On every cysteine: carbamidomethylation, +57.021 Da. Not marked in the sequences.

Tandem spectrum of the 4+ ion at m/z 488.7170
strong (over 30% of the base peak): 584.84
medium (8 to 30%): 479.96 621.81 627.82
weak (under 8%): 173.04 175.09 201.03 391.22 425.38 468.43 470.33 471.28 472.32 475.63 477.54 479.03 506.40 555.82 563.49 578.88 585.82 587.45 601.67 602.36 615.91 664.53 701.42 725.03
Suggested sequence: AESFDEM(ox)RHAEEITDR
Certainty: very high, 99%
PTMs: oxidation on M7 | Calculated mass: 1950.8378 Da | Share of listed intensity explained: 70% | Bonds covered: 3 of 15 | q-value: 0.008 | Neutral mass: 1950.839 Da | Stretches of unproven order: S3-D5, E6-R16
Peak annotations:
ion	m/z
a2	173.04
b2	201.03
y11^3	468.43
y14^3	584.84
y15-H2O^3	621.81
y15^3	627.82

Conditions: Material from Mycobacterium tuberculosis variant bovis BCG was analysed. Sample conditions: strain: BCG; material: membrane vesicles; extract: SDS-PAGE in-gel tryptic digest. Digestion protease: trypsin. Run on LTQ Orbitrap Velos Pro. Expect fragment mass errors of up to 0.5 m/z.